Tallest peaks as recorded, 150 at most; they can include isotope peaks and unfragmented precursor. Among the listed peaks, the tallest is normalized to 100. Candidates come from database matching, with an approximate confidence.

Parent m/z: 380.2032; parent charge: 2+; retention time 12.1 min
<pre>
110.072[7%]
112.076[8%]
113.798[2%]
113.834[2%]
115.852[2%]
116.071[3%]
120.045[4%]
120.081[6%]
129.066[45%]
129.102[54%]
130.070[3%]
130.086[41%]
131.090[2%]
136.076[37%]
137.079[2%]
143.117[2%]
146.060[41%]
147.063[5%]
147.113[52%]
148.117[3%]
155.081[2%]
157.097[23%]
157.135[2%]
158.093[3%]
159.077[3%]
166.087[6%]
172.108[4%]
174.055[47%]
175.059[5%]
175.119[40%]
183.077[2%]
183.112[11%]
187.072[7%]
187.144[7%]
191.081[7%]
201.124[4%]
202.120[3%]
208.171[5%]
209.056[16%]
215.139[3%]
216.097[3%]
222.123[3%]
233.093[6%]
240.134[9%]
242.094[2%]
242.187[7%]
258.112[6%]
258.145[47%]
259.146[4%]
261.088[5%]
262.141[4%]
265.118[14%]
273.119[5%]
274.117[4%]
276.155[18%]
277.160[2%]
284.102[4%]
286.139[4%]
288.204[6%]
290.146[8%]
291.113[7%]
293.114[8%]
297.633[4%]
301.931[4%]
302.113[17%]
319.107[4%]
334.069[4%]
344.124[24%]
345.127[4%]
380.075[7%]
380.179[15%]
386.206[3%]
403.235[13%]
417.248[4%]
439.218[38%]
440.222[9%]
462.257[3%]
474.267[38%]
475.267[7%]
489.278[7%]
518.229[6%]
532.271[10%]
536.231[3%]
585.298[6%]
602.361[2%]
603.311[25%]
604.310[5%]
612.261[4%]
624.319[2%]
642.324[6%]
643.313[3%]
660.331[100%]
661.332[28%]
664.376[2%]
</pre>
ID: VGEALDR, 98%
Modifications: none
Molecular formula: C31H54N10O12
Theoretical neutral mass: 758.3923 Da
Explained intensity: 36%
Fragment annotation: 129.102 a2 | 157.097 b2 | 158.093 y1-NH3 | 175.119 y1 | 258.145 a3 | 259.146 a3 M+1 | 273.119 y2-NH3 | 286.139 b3 | 290.146 y2 | 386.206 y3-NH3 | 474.267 y4 | 475.267 y4 M+1 | 603.311 y5 | 604.310 y5 M+1 | 642.324 y6-H2O | 660.331 y6 | 661.332 y6 M+1

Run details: Proteins were cut into peptides with trypsin. Instrument: Q Exactive, HCD.